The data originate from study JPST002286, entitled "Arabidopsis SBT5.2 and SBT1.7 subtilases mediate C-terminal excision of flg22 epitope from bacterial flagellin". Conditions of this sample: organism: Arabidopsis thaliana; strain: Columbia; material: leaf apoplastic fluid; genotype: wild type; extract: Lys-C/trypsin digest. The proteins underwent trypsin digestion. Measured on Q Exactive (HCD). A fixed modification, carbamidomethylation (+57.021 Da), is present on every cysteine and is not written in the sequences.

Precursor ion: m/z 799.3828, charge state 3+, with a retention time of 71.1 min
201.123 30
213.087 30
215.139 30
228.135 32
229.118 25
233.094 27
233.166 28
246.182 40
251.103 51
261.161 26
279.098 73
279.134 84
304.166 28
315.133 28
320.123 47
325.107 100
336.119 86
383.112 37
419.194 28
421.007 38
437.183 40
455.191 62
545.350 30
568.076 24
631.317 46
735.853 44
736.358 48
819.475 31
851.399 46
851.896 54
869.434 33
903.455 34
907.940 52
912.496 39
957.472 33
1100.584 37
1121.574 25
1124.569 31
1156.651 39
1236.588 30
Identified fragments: 246.182 is y2 | 251.103 is a2 | 279.098 is b2 | 304.166 is int(GFV) | 320.123 is int(DGF) | 336.119 is b3 | 419.194 is int(DGFV) | 545.350 is y4 | 735.853 is y13(2+) | 736.358 is y13(2+) iso1 | 851.399 is y16(2+) | 851.896 is y16(2+) iso1 | 903.455 is y8 | 907.940 is y17(2+) | 957.472 is y18(2+) | 1121.574 is y10 | 1236.588 is y11
Sequence: YDGFVISGSPHDAFGDADWIVK
Probability correct: 90%
Mods: none | Calculated monoisotopic mass: 2395.1121 Da | Matched intensity: 45% | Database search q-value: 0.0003 | Order not shown by the fragments: Y1-D2, S7-S9, P10-H11, A13-F14, G15-D18, W19-I20, V21-K22